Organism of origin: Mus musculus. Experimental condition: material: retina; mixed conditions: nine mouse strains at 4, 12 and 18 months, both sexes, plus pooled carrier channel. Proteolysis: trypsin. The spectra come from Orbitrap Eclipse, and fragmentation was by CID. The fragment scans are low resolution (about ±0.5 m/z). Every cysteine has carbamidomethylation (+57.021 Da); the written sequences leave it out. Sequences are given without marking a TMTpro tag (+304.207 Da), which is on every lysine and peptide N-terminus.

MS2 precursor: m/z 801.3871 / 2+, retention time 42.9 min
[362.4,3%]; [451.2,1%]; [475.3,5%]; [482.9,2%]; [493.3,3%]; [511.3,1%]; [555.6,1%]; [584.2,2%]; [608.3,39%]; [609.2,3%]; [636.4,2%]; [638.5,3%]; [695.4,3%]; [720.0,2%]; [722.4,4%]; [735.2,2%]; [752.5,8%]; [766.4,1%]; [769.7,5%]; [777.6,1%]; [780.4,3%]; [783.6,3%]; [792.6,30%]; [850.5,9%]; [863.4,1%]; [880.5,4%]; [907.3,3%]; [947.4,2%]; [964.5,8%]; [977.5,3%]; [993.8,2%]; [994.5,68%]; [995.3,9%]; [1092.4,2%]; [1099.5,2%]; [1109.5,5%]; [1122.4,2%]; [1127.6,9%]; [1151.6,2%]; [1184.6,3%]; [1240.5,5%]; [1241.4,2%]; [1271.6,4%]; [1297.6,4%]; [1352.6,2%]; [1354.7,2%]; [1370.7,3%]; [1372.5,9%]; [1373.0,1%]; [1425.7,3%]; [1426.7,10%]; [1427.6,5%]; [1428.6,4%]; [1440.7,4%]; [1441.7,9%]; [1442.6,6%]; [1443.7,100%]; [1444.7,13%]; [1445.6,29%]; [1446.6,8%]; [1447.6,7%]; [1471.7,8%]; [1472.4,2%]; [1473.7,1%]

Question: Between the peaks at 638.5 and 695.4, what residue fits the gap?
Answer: That is a gap of 56.9, so it matches glycine (G) (residue mass 57.0).

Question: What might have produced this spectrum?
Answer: GMDNQGGYGSVGR
How sure: 0.99
Next best: none close

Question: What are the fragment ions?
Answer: 362.4 b1, 493.3 b2, 608.3 b3, 609.2 b3 M+1, 638.5 y6, 695.4 y7, 722.4 b4, 752.5 y8, 792.6 p-H2O++, 850.5 b5, 880.5 y9, 964.5 b7, 977.5 y10-NH3, 994.5 y10, 995.3 y10 M+1, 1127.6 b8, 1184.6 b9, 1240.5 y12, 1241.4 y12 M+1, 1271.6 b10, 1352.6 b11-H2O, 1370.7 b11